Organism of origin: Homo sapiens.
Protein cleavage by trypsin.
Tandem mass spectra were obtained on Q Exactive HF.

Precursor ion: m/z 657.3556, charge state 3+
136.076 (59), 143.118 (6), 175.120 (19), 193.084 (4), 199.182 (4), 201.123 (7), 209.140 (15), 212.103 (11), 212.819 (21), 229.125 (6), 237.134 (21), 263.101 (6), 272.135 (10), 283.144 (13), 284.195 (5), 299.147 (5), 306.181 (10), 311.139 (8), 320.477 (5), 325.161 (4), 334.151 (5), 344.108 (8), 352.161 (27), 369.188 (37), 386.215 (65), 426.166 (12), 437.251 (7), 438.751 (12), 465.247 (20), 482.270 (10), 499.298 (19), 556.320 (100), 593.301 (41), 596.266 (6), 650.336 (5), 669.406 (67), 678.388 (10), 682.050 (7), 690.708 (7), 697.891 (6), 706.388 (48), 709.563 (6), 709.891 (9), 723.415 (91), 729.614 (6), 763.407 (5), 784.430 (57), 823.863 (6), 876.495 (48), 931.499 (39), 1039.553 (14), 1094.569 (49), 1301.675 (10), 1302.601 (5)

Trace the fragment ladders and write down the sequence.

From precursor m/z 657.3556 and charge 3+, the neutral mass comes to 1969.045 Da.

y ions in order from the C-terminus, measured from water plus a proton (19.018):
y1 175.120: +156.102 = R
y3 386.215: +211.095 = a gap that may be N + P (this step gives no order)
y4 499.298: +113.083 = L/I
y5 556.320: +57.022 = G
y6 669.406: +113.086 = L/I
y7 784.430: +115.024 = D
y8 931.499: +147.069 = F
y9 1094.569: +163.070 = Y
Last y -> MH+ (whole peptide): 875.48 = residues not identified by this step

The b ladder begins at 1.007 (a proton) and is read from the N-terminus:
b2 237.134: +236.127 = a gap that may be H + V (this step gives no order)
b3 352.161: +115.027 = D
b4 465.247: +113.086 = L/I
b5 593.301: +128.054 = Q
b6 706.388: +113.087 = L/I
b 876.495: +170.107 = a gap that may be A + V, or G + L/I (this step gives no order)
b 1039.553: +163.058 = Y

Reading, N- to C-terminus: [236.127]DLQL[170.107]YFDLGL[211.095]R (unresolved stretches are given as masses). Leu and Ile weigh the same, so both are written L.

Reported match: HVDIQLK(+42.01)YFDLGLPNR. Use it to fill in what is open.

HV accounts for the 236.127 gap (calc. 236.127).
K(+42.01) accounts for the 170.107 gap (calc. 170.106).
PN accounts for the 211.095 gap (calc. 211.096).
Total: 1969.042 Da calculated, 1969.045 Da from the precursor.

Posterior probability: 0.99
What each peak is:
y1 +R: 175.12
y3 +PN: 386.22
y4 +L: 499.30
y5 +G: 556.32
y6 +L: 669.41
y7 +D: 784.43
y8 +F: 931.50
y9 +Y: 1094.57
b2 +HV: 237.13
b3 +D: 352.16
b4 +I: 465.25
b5 +Q: 593.30
b6 +L: 706.39
b7 +K(+42.01): 876.50
b7²⁺: 438.75
b8 +Y: 1039.55
y2-NH3: 272.14
y3-NH3: 369.19
y4-NH3: 482.27
b3-H2O: 334.15
a2: 209.14
a4: 437.25
PN internal: 212.10
FD internal: 263.10
YF-CO internal: 283.14
LK(+42.01) internal: 284.20
YF internal: 311.14
YFD internal: 426.17
imm(Y): 136.08
imm(K(ac)): 143.12